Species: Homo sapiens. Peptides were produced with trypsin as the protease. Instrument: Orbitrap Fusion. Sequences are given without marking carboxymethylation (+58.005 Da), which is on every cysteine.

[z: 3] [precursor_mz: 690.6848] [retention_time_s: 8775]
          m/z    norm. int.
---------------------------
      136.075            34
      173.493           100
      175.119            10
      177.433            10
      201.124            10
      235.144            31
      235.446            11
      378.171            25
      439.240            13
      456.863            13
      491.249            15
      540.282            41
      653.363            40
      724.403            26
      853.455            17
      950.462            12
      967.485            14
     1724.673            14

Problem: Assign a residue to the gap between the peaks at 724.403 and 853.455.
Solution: The observed gap, 129.052, agrees with the residue mass of glutamate (E), 129.043.

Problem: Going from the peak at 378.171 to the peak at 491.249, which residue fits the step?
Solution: Peak-to-peak difference 113.078; matches leucine or isoleucine (L/I), residue mass 113.084.

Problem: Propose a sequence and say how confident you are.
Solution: YVDLIEEQLNEALTTYR (0.99)

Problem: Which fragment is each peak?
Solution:
Imm-Y 136.075
y1 175.119
a2 235.144
b3 378.171
b4 491.249
y4 540.282
y5 653.363
y6 724.403
y7 853.455
y8-NH3 950.462
y8 967.485

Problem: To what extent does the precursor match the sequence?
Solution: That is an error of +0.4 ppm, since the calculated m/z is 690.6845.